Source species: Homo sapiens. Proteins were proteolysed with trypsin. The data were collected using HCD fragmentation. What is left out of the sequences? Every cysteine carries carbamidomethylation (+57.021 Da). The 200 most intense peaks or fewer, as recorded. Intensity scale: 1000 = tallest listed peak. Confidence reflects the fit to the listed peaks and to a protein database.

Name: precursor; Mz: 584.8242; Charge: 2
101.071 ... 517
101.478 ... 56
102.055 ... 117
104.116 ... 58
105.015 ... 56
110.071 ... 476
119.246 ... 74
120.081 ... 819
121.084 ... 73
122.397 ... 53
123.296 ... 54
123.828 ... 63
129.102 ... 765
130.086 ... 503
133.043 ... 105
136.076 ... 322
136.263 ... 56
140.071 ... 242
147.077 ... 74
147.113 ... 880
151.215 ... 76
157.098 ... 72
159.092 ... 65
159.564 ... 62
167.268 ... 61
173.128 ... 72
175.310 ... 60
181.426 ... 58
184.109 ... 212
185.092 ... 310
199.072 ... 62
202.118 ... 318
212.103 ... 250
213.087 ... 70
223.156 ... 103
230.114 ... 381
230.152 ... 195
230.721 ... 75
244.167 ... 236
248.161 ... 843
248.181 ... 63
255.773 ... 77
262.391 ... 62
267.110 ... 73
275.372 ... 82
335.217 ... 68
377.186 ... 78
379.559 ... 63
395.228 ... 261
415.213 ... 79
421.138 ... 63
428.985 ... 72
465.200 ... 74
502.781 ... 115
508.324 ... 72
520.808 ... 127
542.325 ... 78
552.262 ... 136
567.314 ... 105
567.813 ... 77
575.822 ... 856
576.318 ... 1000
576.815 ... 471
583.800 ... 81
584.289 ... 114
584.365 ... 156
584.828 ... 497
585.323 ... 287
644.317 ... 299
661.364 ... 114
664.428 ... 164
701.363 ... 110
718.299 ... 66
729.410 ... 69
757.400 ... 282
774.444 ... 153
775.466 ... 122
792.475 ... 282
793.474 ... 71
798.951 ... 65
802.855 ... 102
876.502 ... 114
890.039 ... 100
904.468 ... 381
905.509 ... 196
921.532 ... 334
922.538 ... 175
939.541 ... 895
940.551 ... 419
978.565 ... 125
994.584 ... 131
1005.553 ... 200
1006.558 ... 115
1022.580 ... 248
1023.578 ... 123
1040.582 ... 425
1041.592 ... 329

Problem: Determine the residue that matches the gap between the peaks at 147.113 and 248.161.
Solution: They sit 101.048 apart, and that matches threonine (T) (residue mass 101.048).

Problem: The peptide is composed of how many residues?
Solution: Residue count: 9.

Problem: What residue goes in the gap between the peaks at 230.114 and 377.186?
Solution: The two peaks differ by 147.072; this matches phenylalanine (F), residue mass 147.068.

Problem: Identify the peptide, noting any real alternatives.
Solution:
- QTFQRIFTK - 0.99

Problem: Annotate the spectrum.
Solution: 147.113: y(1); 248.161: y(2); 395.228: y(3); 792.475: y(6); 939.541: y(7); 1040.582: y(8); 230.114: b(2); 377.186: b(3); 129.102: y(1)-H2O; 130.086: y(1)-NH3; 230.152: y(2)-H2O; 921.532: y(7)-H2O; 1022.580: y(8)-H2O; 212.103: b(2)-H2O; 213.087: b(2)-NH3; 644.317: b(5)-NH3; 757.400: b(6)-NH3; 904.468: b(7)-NH3; 101.071: a(1); 202.118: a(2); 575.822: precursor-H2O++; 576.318: precursor-NH3++; 584.828: precursor++; 120.081: imm(F); 121.084: imm(F) isotope; 576.815: precursor-NH3++ isotope; 793.474: y(6) isotope; 922.538: y(7)-H2O isotope; 940.551: y(7) isotope; 1023.578: y(8)-H2O isotope; 1041.592: y(8) isotope

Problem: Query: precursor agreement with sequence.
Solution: With a calculated m/z of 584.8273, the error comes to -5.3 ppm.

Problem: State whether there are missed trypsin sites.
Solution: Yes, 1: after R5.

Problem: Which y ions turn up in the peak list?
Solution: y1, y2, y3, y6, y7 and y8.

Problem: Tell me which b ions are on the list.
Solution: b2 and b3.